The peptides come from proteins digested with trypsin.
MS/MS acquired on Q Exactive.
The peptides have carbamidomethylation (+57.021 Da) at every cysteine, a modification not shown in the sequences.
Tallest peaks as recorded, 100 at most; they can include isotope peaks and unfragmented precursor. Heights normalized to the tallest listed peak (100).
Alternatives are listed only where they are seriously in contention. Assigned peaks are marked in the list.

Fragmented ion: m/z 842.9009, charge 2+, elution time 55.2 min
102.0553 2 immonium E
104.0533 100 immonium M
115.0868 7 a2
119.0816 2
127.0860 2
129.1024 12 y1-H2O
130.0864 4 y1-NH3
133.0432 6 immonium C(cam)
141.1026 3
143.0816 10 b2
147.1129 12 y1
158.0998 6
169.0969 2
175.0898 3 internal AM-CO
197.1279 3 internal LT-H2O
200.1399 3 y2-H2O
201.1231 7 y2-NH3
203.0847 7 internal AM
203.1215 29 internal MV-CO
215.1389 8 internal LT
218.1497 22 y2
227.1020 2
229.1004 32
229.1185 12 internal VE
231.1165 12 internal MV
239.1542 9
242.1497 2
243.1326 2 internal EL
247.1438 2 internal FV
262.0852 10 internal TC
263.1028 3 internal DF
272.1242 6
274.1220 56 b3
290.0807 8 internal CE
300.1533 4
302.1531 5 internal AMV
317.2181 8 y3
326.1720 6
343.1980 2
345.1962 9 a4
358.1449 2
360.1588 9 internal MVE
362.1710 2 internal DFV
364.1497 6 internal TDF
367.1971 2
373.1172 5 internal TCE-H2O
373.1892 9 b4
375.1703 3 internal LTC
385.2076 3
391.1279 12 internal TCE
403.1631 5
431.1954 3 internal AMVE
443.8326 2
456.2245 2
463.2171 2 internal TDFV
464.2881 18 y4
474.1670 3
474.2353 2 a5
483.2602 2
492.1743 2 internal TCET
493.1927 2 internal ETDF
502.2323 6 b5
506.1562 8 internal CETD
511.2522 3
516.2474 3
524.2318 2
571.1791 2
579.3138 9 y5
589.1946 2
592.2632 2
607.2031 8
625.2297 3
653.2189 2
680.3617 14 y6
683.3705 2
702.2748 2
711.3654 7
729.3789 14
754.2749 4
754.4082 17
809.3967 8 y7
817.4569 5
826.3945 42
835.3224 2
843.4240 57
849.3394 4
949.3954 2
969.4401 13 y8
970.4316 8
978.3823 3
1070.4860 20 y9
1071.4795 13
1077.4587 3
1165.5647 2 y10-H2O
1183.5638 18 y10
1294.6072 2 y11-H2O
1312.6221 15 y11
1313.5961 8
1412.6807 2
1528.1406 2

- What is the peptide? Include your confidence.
  AAMVELTCETDFVAK, probability 99%

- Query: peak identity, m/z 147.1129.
  At m/z 147.1129: y1, corresponding to the last residue (K), charge 1+.

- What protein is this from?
  Elongation factor Ts (tsf, A0A0B7GS02, Treponema phagedenis), residues 70 to 84.

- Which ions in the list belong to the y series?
  y1, y2, y3, y4, y5, y6, y7, y8, y9, y10 and y11.

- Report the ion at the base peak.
  The annotation at m/z 104.0533 is immonium M, which stands for the immonium ion of methionine.